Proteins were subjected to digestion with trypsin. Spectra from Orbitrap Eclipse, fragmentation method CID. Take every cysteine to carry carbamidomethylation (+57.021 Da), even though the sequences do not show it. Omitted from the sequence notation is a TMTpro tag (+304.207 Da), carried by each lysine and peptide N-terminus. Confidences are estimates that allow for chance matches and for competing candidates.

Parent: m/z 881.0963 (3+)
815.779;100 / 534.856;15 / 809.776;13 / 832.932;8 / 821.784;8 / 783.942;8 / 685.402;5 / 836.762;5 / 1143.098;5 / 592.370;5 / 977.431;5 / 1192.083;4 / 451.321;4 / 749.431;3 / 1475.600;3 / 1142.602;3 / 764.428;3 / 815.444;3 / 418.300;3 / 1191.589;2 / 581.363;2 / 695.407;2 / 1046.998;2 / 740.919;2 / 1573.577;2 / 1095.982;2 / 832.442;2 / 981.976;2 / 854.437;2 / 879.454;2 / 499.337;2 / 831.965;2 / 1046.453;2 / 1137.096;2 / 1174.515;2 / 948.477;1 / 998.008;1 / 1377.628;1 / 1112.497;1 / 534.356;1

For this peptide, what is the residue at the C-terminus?
Lysine [K].

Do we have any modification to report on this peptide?
Yep: phosphorylation on S4 and phosphorylation on S6.

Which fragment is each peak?
451.321 y1 +K | 499.337 y3++ +NK | 534.856 y4++ +A | 592.370 y5++ +D | 685.402 y7++ +GE | 749.431 y8++ +Q | 832.932 y9++ +S(+79.97) | 1112.497 y13++ | 418.300 b1 +L | 581.363 b2 +Y | 695.407 b3 +N | 977.431 b5 +S(+79.97)D | 1573.577 b10 | 1095.982 b13++ +ANK | 740.919 y8-NH3++ | 783.942 y9-H3PO4++ | 981.976 y12-H3PO4++ | 764.428 b4-H3PO4 | 879.454 b5-H3PO4 | 1046.453 b6-H3PO4 | 1174.515 b7-H3PO4 | 1475.600 b10-H3PO4 | 1046.998 b13-H3PO4++

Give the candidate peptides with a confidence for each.
LYNS(+79.97)DS(+79.97)QGEDANKK
Confidence in the match: 0.99
Other candidates: none

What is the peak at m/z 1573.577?
m/z 1573.577 is identified as b10, representing the first 10 residues (LYNSDSQGED), charge 1+.

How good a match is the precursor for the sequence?
A theoretical m/z of 881.0958 puts the error at +0.6 ppm.

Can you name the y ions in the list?
y1, y3, y4, y5, y7, y8, y9 and y13.

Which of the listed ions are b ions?
b1, b2, b3, b5, b10 and b13.